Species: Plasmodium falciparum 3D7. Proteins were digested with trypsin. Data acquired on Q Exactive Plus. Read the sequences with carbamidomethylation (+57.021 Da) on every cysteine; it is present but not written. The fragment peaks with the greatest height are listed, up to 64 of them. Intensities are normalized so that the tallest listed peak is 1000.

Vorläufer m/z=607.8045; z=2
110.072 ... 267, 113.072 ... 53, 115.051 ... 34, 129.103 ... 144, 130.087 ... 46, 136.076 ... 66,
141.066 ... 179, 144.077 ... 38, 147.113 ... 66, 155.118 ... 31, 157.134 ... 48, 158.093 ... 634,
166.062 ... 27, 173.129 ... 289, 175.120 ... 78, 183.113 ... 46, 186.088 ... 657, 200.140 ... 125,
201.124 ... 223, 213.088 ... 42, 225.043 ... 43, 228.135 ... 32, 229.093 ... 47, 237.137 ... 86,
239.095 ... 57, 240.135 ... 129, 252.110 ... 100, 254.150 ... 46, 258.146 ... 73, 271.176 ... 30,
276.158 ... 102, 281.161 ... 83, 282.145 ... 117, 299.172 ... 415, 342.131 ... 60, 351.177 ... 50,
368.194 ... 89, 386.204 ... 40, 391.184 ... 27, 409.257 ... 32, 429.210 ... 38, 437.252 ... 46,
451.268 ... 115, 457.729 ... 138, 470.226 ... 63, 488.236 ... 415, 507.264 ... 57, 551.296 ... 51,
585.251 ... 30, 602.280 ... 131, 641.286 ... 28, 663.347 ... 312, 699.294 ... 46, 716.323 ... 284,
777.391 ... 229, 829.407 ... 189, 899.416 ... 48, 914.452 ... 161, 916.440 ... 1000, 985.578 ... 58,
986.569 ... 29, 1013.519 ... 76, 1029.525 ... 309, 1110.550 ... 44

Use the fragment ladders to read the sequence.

The 2+ precursor ion, m/z 607.8045, has neutral mass 1213.594 Da.

Reading from the C-terminal end, the y series starts at water plus a proton (19.018):
y1 147.113: +128.095 = K
y2 276.158: +129.045 = E
y3 391.184: +115.026 = D
y4 488.236: +97.052 = P
y5 602.280: +114.044 = N
y6 716.323: +114.043 = N
y7 829.407: +113.084 = L/I
y8 916.440: +87.033 = S
y9 1029.525: +113.085 = L/I
The gap from the last y ion to the whole peptide (MH+) is 185.08, which corresponds to a gap that could be A + N, or G + Q

Series: b; read from: N-terminus; start: a proton (1.007):
b2 186.088: +185.081 = a gap that could be A + N, or G + Q
b3 299.172: +113.084 = L/I
b4 386.204: +87.032 = S

Sequence with mass gaps: <gap 185.081>LSLNNPDEK. Mass does not tell L from I, so L stands for either.

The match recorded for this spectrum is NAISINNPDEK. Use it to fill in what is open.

- NA: calculated 185.080, observed 185.081
Calculated mass 1213.594 Da; observed 1213.594 Da.

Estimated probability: 99%
Marked peaks: 147.11 -> y1 +K; 276.16 -> y2 +E; 391.18 -> y3 +D; 488.24 -> y4 +P; 602.28 -> y5 +N; 716.32 -> y6 +N; 829.41 -> y7 +I; 916.44 -> y8 +S; 1029.53 -> y9 +I; 186.09 -> b2 +NA; 299.17 -> b3 +I; 386.20 -> b4 +S; 129.10 -> y1-H2O; 130.09 -> y1-NH3; 258.15 -> y2-H2O; 470.23 -> y4-H2O; 585.25 -> y5-NH3; 699.29 -> y6-NH3; 899.42 -> y8-NH3; 281.16 -> b3-H2O; 282.15 -> b3-NH3; 368.19 -> b4-H2O; 158.09 -> a2; 271.18 -> a3; 200.14 -> internal-IN-CO; 213.09 -> internal-PD; 228.14 -> internal-IN; 229.09 -> internal-NN; 342.13 -> internal-PDE; 429.21 -> internal-SINN
Apparently also in the isolation window: SIVHNPDIYR, 2+, precursor 607.32. Ions: 175.12 -> y1; 201.12 -> b2; 437.25 -> b4; 451.27 -> y3; 551.30 -> b5; 663.35 -> y5; 777.39 -> y6; 914.45 -> y7; 1013.52 -> y8